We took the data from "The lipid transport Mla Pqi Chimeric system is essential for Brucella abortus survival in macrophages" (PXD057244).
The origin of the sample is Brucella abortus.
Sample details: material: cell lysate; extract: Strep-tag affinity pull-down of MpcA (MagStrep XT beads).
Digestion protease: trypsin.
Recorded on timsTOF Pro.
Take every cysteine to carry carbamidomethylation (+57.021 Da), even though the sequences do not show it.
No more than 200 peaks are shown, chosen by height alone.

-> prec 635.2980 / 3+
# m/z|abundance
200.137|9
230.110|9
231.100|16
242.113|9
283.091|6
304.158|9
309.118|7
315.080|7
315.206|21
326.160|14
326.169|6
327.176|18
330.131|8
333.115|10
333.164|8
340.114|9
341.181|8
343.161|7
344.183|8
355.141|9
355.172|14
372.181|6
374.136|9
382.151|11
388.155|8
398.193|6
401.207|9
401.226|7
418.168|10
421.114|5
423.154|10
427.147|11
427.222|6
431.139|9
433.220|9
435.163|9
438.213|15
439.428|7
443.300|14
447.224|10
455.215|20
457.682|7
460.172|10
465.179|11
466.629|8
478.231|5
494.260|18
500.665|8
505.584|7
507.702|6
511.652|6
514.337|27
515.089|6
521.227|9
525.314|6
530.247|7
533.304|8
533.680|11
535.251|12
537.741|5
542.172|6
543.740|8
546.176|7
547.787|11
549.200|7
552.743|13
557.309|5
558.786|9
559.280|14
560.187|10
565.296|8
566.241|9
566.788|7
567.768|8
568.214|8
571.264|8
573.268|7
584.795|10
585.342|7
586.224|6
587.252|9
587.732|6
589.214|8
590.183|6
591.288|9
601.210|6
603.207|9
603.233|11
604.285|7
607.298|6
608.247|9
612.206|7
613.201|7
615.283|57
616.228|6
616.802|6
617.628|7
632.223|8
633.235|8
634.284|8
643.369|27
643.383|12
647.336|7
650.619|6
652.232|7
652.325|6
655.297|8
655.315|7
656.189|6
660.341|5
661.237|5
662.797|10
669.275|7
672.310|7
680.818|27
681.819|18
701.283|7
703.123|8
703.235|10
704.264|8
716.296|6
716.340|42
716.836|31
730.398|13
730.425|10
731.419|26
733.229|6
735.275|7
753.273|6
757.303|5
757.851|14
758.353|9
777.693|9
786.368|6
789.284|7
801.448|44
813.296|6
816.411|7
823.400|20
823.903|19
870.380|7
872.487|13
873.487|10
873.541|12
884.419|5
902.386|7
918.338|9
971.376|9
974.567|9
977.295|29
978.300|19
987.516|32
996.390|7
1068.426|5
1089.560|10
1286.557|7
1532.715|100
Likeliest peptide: EELTAEDEDAASEAKPAK [confident, 99%]
Mods: none
Chemical formula: C78H126N20O35
Monoisotopic mass: 1902.8694 Da
Mass error: +1.4 ppm
Matched intensity: 32%
Bonds covered: 13 of 17
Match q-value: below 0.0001
Protein: Trigger factor (tig, Q57DK9)
Observed mass: 1902.872 Da
Order not shown by the fragments: E6-D7, P16-K18
Annotation: a2 = 231.100; y3 = 315.206; a3 = 344.183; b3 = 372.181; y8^2 = 401.226; y4 = 443.300; b4-H2O = 455.215; y10^2 = 494.260; y5 = 514.337; y11^2 = 558.786; y12-H2O^2 = 607.298; y6 = 643.383; b6-H2O = 655.297; y13-NH3^2 = 672.310; y13^2 = 680.818; y14^2 = 716.340; y14^2 13C = 716.836; y7 = 730.425; y15-H2O^2 = 757.851; y15-H2O^2 13C = 758.353; y8 = 801.448; y16^2 = 823.400; y16^2 13C = 823.903; b17-H2O^2 = 870.380; y9 = 872.487; y9 13C = 873.487; y10 = 987.516; y15 = 1532.715